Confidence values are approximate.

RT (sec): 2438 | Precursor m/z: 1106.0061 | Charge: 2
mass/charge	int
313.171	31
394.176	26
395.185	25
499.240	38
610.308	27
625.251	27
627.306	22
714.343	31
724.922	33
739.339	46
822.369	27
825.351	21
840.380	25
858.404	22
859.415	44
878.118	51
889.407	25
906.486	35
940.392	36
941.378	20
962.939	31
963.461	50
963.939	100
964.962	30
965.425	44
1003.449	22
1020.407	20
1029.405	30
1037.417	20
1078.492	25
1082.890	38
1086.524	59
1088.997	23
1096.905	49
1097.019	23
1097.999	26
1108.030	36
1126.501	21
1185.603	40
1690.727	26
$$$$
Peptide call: GGTAPTAASSGGGIVSDLSCQSCGK, 0.90
Intensity explained: 21%
Backbone bonds with an ion: 9 of 24
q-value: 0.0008
Protein: DZANK-type domain-containing protein (NEF87_000704, A0ABY6HPD2)
Location: 187-211
Species: Candidatus Lokiarchaeum
Residues the ladder does not order: G1-A4, P5-A8, S10-G11, G12-I14, V15-S16, L18-S19, C20-Q21, S22-K25
Explained peaks: y9+ at 940.392 | b9+ at 714.343 | y21++ at 962.939 | y6+ at 625.251 | y4+ at 394.176 | b11-H2O+ at 840.380 | precursor-H2O++ at 1097.019 | b8+ at 627.306 | b11+ at 858.404 | y8+ at 825.351 | y11+ at 1126.501

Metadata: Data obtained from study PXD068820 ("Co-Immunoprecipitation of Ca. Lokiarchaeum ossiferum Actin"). Sample from Candidatus Lokiarchaeum ossiferum. Recorded for this sample: material: formaldehyde-crosslinked cell lysate; treatment: anti-Lokiactin antibody pull-down; extract: immunoprecipitation, on-bead digest. The proteins had been digested by trypsin. What were the spectra measured on? timsTOF HT.